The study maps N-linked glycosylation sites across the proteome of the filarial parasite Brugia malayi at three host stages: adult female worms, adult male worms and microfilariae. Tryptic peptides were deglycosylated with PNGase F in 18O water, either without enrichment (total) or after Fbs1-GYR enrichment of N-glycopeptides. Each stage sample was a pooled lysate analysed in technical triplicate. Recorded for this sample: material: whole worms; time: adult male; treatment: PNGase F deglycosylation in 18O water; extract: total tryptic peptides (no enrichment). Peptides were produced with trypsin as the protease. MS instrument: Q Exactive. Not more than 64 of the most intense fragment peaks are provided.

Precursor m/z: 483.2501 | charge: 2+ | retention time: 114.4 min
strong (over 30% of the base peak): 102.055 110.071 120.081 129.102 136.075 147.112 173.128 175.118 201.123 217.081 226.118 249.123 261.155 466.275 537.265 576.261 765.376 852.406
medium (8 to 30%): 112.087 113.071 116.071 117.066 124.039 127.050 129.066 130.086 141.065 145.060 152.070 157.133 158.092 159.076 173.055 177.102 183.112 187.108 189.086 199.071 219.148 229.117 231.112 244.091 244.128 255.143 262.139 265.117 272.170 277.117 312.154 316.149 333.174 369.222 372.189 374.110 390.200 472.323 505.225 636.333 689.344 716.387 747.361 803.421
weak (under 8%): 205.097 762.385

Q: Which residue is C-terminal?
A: Lysine, symbol K.

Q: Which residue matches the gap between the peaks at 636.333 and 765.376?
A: The gap is 129.043, which matches glutamate (E), residue mass 129.043.

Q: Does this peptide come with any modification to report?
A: No modifications to list.

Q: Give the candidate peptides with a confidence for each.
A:
- ISEVFENK, secure, 99%

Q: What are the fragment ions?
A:
120.08	imm(F)
852.41	y7
129.10	y1-18
173.13	a2
201.12	b2
147.11	y1
261.16	y2
765.38	y6
537.27	y4
102.06	imm(E)
372.19	y3-18
130.09	y1-17
505.23	int. EVFE
316.15	int. SEV
244.13	y2-17
636.33	y5
183.11	b2-18
312.15	b3-18
747.36	y6-18
390.20	y3

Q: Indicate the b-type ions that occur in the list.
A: b2.

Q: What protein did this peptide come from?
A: non-specific serine/threonine protein kinase (bma-unc-22, A0A0K0JSP5), residues 1796 to 1803.

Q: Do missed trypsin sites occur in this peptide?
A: Zero missed sites.